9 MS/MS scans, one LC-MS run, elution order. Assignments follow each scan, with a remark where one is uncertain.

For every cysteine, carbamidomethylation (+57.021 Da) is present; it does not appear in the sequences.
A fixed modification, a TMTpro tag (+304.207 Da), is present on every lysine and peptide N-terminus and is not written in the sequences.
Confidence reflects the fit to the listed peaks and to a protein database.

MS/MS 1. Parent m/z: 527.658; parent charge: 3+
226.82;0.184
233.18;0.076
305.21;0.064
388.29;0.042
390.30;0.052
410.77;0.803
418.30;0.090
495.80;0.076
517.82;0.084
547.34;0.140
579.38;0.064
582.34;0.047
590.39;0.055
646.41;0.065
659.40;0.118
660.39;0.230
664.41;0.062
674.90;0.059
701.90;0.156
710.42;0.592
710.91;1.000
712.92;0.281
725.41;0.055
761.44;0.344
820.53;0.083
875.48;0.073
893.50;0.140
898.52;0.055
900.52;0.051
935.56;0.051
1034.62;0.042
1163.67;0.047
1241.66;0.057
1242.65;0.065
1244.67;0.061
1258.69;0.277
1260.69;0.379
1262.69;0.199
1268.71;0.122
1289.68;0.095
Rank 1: LEVQ[Deamidated]RAQK (0.45)
Measured neutral mass: 1579.952 Da
Peak assignments:
m/z 547.34: b_2
m/z 418.30: b_1
m/z 517.82: y_6++
m/z 646.41: b_3
m/z 305.21: cleaved tag
m/z 579.38: y_2
m/z 390.30: a_1
m/z 935.56: y_5
m/z 582.34: y_7++
m/z 1163.67: y_7
m/z 1034.62: y_6

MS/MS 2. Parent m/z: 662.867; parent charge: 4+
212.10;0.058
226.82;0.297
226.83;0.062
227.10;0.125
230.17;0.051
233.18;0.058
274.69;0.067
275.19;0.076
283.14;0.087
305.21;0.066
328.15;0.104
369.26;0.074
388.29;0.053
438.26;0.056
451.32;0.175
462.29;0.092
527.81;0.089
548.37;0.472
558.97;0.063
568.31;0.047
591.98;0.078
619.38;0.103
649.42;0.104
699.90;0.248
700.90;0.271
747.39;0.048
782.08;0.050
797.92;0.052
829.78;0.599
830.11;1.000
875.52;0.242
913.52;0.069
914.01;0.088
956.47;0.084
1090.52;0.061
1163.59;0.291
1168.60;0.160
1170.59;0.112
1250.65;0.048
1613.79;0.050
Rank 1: unassigned
Measured neutral mass: 2647.439 Da

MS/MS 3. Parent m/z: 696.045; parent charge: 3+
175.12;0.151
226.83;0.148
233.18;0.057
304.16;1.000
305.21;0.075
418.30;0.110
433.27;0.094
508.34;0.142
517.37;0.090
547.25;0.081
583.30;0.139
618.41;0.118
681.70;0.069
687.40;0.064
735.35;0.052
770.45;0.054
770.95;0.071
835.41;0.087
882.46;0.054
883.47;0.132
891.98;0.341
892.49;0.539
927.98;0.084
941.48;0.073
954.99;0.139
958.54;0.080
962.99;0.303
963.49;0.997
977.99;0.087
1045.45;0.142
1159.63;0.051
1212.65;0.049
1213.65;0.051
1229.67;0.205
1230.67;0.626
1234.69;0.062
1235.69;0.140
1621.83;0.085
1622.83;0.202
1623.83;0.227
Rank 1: LVTPGIRPQGSEAGDQ[Deamidated]R (0.90)
PTMs: deamidation on Q16 | Calculated monoisotopic mass: 2085.1139 Da | Measured neutral mass: 2085.113 Da | Order taken from the database: P4-R7, P8-E12, A13-D15
Peak assignments:
m/z 304.16: y_2
m/z 892.49: b_15++ iso1
m/z 891.98: b_15++
m/z 175.12: y_1
m/z 1045.45: y_10
m/z 883.47: b_15-NH3++
m/z 618.41: b_3
m/z 418.30: b_1
m/z 517.37: b_2
m/z 547.25: y_5
m/z 305.21: cleaved tag
m/z 770.95: b_12++ iso1
m/z 770.45: b_12++

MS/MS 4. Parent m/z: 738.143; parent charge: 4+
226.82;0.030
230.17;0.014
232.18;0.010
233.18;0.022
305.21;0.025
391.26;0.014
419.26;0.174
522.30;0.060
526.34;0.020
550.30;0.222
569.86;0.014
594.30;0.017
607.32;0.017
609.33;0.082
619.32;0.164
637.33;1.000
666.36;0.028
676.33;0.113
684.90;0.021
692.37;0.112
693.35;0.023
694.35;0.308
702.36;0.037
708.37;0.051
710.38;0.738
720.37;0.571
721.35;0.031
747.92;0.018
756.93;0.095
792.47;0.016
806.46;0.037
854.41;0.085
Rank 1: GKGTVSTESGVLN[Deamidated]QQPYGFNTR (0.45) or GKGTVSTESGVLNQ[Deamidated]QPYGFNTR (0.25) or GKGTVSTESGVLNQQ[Deamidated]PYGFNTR (0.20)
Measured neutral mass: 2948.543 Da
Peak assignments (first sequence):
m/z 756.93: b_10++
m/z 854.41: y_7
m/z 806.46: b_11++
m/z 305.21: cleaved tag
m/z 684.90: b_8++
m/z 526.34: b_5++
m/z 747.92: b_10-H2O++
m/z 594.30: y_5
m/z 569.86: b_6++

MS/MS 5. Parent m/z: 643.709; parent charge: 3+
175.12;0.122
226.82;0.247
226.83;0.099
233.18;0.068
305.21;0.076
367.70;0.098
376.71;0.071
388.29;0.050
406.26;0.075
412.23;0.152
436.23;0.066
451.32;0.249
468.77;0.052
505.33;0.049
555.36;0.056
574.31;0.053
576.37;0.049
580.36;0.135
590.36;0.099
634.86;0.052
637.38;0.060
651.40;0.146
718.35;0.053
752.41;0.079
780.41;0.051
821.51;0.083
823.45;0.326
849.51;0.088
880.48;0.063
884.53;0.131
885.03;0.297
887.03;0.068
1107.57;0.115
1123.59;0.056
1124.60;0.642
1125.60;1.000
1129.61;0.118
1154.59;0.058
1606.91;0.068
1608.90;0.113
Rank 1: TTSSAAIATGLAQ[Deamidated]K (0.99)
PTMs: deamidation on Q13 | Calculated monoisotopic mass: 1928.1076 Da | Measured neutral mass: 1928.105 Da | Order taken from the database: T2-A5, I7-T9, G10-L11
Peak assignments:
m/z 823.45: b_6
m/z 451.32: y_1
m/z 651.40: y_3
m/z 580.36: y_2
m/z 821.51: y_5
m/z 752.41: b_5
m/z 305.21: cleaved tag
m/z 406.26: b_1

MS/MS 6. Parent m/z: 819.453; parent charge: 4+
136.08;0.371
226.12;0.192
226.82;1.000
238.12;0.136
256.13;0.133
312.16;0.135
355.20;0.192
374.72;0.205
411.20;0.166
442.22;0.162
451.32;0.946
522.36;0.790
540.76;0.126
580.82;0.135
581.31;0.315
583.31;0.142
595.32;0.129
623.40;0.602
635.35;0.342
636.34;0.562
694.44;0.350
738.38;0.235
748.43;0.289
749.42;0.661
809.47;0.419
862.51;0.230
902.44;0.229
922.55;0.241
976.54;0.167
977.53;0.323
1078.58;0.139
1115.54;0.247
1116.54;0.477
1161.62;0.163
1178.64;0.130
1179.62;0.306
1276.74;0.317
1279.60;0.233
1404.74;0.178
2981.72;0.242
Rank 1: MAQ[Deamidated]ILDTTPQPAQNIAPSAVIDATAK (0.95)
PTMs: deamidation on Q3 | Calculated monoisotopic mass: 3273.7776 Da | Measured neutral mass: 3273.783 Da | Order taken from the database: M1-Q3, P9-Q10, P11-A16, P17-V20
Peak assignments:
m/z 451.32: y_1
m/z 522.36: y_2
m/z 749.42: b_4
m/z 623.40: y_3
m/z 636.34: b_3
m/z 809.47: y_5
m/z 694.44: y_4
m/z 977.53: b_6
m/z 1276.74: y_10
m/z 1179.62: b_8
m/z 922.55: y_6
m/z 862.51: b_5
m/z 226.12: internal PQ
m/z 355.20: internal PSAV
m/z 1404.74: b_10
m/z 411.20: internal PAQN
m/z 1161.62: b_8-H2O
m/z 583.31: internal PSAVID
m/z 1078.58: b_7
m/z 238.12: internal APS-H2O
m/z 256.13: internal APS
m/z 595.32: internal PAQNIA

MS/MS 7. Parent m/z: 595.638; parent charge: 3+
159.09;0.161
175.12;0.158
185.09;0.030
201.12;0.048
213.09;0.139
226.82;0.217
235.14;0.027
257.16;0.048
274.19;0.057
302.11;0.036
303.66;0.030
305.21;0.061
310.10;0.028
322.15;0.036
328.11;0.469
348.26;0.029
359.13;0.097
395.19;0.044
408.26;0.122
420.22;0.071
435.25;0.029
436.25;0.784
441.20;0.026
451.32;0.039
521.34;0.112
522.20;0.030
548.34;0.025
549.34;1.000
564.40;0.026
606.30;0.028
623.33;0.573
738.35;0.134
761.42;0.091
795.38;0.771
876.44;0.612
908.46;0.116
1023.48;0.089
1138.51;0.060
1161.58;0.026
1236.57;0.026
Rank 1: MLPDDIGDWYVR selected as M+1 (0.99)
PTMs: only the fixed ones | Calculated monoisotopic mass: 1782.8935 Da | Measured neutral mass: 1783.892 Da (M+1 peak) | Order taken from the database: W9-Y10
Peak assignments:
m/z 549.34: b_2
m/z 436.25: b_1
m/z 795.38: y_6
m/z 876.44: b_5
m/z 623.33: y_4
m/z 328.11: internal PDD
m/z 159.09: imm(W)
m/z 175.12: y_1
m/z 213.09: internal PD
m/z 738.35: y_5
m/z 408.26: a_1
m/z 908.46: y_7
m/z 521.34: a_2
m/z 359.13: internal GDW
m/z 761.42: b_4
m/z 1023.48: y_8
m/z 420.22: y_3-NH3
m/z 305.21: cleaved tag
m/z 1138.51: y_9
m/z 274.19: y_2
m/z 257.16: y_2-NH3
m/z 302.11: internal DW
m/z 303.66: y_4-NH3++
m/z 522.20: internal GDWY
m/z 185.09: internal PD-CO
m/z 606.30: y_4-NH3
m/z 1161.58: b_8
m/z 441.20: internal LPDD

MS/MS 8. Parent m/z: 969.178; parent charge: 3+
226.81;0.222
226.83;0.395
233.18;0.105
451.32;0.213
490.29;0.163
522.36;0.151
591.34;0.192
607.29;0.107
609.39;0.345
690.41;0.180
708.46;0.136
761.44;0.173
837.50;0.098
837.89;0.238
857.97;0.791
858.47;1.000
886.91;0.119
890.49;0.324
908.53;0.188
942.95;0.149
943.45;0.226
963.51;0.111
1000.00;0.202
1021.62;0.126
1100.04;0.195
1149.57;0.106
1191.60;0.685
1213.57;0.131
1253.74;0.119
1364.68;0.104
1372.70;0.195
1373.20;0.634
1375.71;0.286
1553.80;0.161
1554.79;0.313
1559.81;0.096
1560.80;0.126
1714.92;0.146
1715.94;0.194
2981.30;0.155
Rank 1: unassigned
Measured neutral mass: 2904.512 Da

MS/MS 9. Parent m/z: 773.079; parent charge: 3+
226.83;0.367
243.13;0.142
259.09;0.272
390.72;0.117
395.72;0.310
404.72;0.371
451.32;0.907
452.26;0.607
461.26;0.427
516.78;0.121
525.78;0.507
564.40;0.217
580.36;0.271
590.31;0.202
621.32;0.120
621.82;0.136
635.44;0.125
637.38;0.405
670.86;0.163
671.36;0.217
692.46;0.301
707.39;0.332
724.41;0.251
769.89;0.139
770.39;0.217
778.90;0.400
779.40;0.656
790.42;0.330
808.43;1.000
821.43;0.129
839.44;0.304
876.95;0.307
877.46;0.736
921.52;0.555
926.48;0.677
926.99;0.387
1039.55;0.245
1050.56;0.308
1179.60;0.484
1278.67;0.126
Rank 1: SLSDTLEEVLSS[Formyl]SGEK (0.85)
PTMs: formylation on S12 | Calculated monoisotopic mass: 2316.2193 Da | Measured neutral mass: 2316.215 Da | Order taken from the database: S1-D4
Peak assignments:
m/z 808.43: b_5
m/z 451.32: y_1
m/z 926.48: y_6
m/z 921.52: b_6
m/z 1179.60: b_8
m/z 637.38: y_3
m/z 707.39: b_4
m/z 790.42: b_5-H2O
m/z 1050.56: b_7
m/z 839.44: y_5
m/z 259.09: internal EE
m/z 580.36: y_2
m/z 724.41: y_4
m/z 1039.55: y_7
m/z 243.13: internal LE
m/z 821.43: y_5-H2O
m/z 1278.67: b_9

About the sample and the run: The digest was prepared with trypsin. Measured on Orbitrap Fusion Lumos.